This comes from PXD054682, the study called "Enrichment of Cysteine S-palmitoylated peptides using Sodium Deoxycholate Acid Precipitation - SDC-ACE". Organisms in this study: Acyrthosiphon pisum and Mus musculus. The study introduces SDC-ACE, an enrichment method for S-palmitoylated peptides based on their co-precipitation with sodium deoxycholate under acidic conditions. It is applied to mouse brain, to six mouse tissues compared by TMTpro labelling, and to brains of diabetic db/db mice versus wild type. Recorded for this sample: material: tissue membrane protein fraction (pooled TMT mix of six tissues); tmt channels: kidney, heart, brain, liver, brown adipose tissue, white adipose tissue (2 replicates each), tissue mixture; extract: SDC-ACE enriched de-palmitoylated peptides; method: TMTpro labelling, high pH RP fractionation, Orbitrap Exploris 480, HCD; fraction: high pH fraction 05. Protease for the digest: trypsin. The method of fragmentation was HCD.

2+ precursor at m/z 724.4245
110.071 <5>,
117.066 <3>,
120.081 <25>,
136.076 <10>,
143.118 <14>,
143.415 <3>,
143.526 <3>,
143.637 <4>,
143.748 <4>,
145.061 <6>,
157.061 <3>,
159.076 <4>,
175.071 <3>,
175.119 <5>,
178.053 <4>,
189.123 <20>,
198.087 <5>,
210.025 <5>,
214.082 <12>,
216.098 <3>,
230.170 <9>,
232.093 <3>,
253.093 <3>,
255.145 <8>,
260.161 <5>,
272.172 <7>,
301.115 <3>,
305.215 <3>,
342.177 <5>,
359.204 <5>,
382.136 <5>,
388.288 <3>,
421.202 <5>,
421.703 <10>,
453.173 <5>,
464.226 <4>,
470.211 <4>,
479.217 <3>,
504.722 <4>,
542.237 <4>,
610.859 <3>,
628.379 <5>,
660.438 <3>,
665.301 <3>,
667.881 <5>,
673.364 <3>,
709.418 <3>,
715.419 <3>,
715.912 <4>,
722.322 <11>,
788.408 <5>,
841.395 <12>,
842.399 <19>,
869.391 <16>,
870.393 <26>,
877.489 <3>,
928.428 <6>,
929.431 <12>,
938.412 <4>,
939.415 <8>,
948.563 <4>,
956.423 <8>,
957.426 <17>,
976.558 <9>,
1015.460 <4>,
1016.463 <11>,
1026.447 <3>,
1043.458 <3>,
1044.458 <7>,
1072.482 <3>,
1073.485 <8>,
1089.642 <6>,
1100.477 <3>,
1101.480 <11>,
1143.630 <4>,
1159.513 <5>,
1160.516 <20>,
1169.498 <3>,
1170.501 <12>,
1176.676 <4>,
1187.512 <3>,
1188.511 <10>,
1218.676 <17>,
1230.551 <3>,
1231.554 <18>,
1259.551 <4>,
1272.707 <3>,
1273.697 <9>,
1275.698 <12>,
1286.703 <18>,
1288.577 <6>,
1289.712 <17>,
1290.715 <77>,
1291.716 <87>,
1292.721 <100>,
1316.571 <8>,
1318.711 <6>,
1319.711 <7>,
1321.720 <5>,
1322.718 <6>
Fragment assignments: y1 at 175.12, y2-NH3 at 255.15, y2 at 272.17, intact tag at 305.22, y3-NH3 at 342.18, y3 at 359.20, y8++ at 610.86, y6 at 628.38, b3 at 660.44, y9++ at 667.88, parent-H2O++ at 715.42, parent-NH3++ at 715.91, y7 at 788.41, b5 at 877.49, a6 at 948.56, b6 at 976.56, b7 at 1089.64, b8 at 1176.68
Rank 1: LNK(tmtpro)C(cam)GVISPR [90%]
PTMs: a TMTpro tag on K3 and carbamidomethylation on C4
Elemental formula: C56[13C]7H111N17[15N]2O17S
Matched intensity: 9%
Measured neutral mass: 1446.834 Da